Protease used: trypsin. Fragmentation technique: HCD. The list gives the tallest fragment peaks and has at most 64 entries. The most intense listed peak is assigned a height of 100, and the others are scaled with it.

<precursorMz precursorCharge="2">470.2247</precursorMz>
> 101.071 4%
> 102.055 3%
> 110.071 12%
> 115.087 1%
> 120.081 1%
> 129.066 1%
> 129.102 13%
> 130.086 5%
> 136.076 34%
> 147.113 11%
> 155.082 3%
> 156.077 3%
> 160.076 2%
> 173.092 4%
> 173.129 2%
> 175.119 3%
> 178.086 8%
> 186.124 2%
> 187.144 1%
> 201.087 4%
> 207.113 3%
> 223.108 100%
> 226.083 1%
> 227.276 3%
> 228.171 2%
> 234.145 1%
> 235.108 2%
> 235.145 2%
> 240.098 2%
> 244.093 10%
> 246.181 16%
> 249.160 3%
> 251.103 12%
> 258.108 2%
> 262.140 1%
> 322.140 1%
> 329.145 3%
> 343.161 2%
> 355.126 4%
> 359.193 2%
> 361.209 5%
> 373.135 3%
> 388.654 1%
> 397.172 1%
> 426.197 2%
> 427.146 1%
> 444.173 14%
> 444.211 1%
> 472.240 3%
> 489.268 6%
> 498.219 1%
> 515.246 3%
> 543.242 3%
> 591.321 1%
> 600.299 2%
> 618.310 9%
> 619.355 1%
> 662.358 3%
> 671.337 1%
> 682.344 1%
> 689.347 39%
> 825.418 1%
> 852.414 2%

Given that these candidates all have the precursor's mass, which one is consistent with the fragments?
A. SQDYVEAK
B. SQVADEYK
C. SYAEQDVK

Best fit: C

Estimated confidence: 99%
Fragment annotation:
101.07,imm Q
102.06,imm E
129.10,y1-H2O+
130.09,y1-NH3+
136.08,imm Y
147.11,y1+
173.09,int(AE-CO)
201.09,int(AE)
207.11,int(YA-CO)
223.11,a2+
228.17,y2-H2O+
235.11,int(YA)
240.10,int(EQ-H2O)
244.09,int(QD)
246.18,y2+
251.10,b2+
258.11,int(EQ)
322.14,b3+
329.15,int(AEQ)
343.16,int(QDV)
355.13,int(EQD-H2O)
361.21,y3+
373.14,int(EQD)
444.17,int(AEQD)
472.24,y4-NH3+
489.27,y4+
600.30,y5-H2O+
618.31,y5+
671.34,y6-H2O+
689.35,y6+
852.41,y7+